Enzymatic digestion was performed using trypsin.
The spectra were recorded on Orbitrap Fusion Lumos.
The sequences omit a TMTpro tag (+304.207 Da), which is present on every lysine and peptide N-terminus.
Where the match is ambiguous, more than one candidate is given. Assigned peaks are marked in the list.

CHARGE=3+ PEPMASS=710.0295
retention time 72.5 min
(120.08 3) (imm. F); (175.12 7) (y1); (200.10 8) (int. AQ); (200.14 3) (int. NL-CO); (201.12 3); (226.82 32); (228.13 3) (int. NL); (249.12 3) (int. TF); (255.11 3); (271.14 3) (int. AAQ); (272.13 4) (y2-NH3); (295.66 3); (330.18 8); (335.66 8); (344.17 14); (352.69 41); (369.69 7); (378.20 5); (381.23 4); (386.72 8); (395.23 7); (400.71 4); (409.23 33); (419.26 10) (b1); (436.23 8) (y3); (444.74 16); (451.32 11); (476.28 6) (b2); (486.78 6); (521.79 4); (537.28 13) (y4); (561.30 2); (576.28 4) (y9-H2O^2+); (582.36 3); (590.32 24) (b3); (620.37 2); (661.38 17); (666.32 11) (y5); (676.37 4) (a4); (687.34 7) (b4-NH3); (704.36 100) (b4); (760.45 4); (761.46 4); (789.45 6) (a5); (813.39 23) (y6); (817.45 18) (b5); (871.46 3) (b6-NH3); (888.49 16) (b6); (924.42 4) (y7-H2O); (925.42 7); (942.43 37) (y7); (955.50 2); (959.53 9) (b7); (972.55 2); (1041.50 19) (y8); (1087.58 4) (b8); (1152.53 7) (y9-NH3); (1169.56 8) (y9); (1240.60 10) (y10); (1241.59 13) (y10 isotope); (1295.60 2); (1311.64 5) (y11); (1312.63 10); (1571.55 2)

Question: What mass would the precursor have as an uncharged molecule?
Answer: Neutral mass = 3 × (m/z − 1.00728) = 2127.067 Da.

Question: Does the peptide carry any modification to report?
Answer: No modifications to list.

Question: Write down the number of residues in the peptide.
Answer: Residues: 16.

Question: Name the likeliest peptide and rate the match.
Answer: NGNNLAAQVEFETFNR, confident

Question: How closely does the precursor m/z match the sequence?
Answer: The calculated value is m/z 710.0296, and the resulting error is -0.1 ppm.

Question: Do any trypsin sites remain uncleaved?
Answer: No, none.

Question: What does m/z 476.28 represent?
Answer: What appears at m/z 476.28 is b2, namely the first 2 residues (NG), charge 1+.